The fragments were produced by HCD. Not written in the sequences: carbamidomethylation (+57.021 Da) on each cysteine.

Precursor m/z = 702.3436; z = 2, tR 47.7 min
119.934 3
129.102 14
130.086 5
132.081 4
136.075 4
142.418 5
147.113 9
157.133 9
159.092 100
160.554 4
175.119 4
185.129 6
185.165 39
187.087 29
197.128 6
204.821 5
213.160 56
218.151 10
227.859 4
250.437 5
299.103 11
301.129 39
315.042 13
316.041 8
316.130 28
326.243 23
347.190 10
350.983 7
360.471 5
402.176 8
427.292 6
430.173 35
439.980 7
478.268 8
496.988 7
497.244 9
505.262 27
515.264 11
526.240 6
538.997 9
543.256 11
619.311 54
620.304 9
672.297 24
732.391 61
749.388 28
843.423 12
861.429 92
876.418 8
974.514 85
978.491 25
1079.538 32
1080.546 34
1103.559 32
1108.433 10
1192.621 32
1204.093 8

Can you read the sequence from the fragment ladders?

The precursor at m/z 702.3436, charge 2+, has a neutral mass of 1402.673 Da.

Start at 19.018 (water plus a proton) and follow the y series from the C-terminus:
y1 147.113: +128.095 = K
y2 218.151: +71.038 = A
y3 347.190: +129.039 = E
y5 505.262: +158.072 = maybe A + S, or G + T; order not shown
y6 619.311: +114.049 = N
y7 732.391: +113.080 = L/I
y8 861.429: +129.038 = E
y9 974.514: +113.085 = L/I
y10 1103.559: +129.045 = E
Intact peptide (MH+) less the final y ion: 300.12 = maybe H + Y, or N + W; order not shown

The b ladder begins at 1.007 (a proton) and is read from the N-terminus:
b(n) 301.129: +300.122 = maybe H + Y, or N + W; order not shown
b(n) 430.173: +129.044 = E
b(n) 543.256: +113.083 = L/I
b(n) 672.297: +129.041 = E

Reading, N- to C-terminus: <300.122>ELELN<158.072>EAK (unresolved stretches are given as masses). Read L as L or I.

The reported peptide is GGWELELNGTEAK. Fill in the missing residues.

300.122: GGW, 300.122 by calculation
158.072: GT, 158.069 by calculation
Total: 1402.673 Da calculated, 1402.673 Da from the precursor.

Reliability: 0.99
Peak labels: y1-H2O at 129.102, y1-NH3 at 130.086, y1 at 147.113, immonium W at 159.092, y2 at 218.151, b3 at 301.129, int. WE at 316.130, y3 at 347.190, a4 at 402.176, b4 at 430.173, y5 at 505.262, a5 at 515.264, b5 at 543.256, y6 at 619.311, b6 at 672.297, y7 at 732.391, y8-H2O at 843.423, y8 at 861.429, y9 at 974.514, y10 at 1103.559